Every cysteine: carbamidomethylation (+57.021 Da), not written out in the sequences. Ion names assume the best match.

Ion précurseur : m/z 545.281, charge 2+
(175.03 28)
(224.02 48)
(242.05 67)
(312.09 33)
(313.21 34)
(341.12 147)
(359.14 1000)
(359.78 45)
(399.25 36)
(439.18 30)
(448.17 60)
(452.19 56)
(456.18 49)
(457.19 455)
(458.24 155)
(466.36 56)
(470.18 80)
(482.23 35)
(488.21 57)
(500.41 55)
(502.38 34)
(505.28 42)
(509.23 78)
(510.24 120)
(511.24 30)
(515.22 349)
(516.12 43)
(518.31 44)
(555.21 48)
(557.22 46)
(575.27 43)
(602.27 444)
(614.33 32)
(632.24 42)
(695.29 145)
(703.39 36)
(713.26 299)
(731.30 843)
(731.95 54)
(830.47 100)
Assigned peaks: 175.03 is y1, 341.12 is b4-H2O or y3-H2O, 359.14 is y3 or b4, 457.19 is y9-H2O(2+), 458.24 is y4, 466.36 is y9(2+), 470.18 is b5-H2O, 488.21 is b5, 510.24 is y10(2+), 515.22 is y5, 516.12 is y5 iso1, 557.22 is b6-H2O, 575.27 is b6, 602.27 is y6, 614.33 is b7-H2O, 632.24 is b7, 713.26 is b8-H2O or y7-H2O, 731.30 is y7
Best candidate: ASSLQ[Deamidated]SGVPSR
Match confidence: 0.95
Other contenders: none in contention
Modified residues: deamidation on Q5 | Molecular formula: C44H76N14O18 | Theoretical neutral mass: 1088.5462 Da | Backbone bonds with an ion: 7 of 10

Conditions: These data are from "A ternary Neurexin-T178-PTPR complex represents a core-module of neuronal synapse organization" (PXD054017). Organisms in this study: Mus musculus and Rattus norvegicus. Conditions of this sample: material: brain membrane fraction; treatment: affinity purification with anti-NRX1-3; method: Orbitrap Elite, CID top10. Enzyme: trypsin. Fragments were measured at unit resolution, so match them within 0.5 m/z.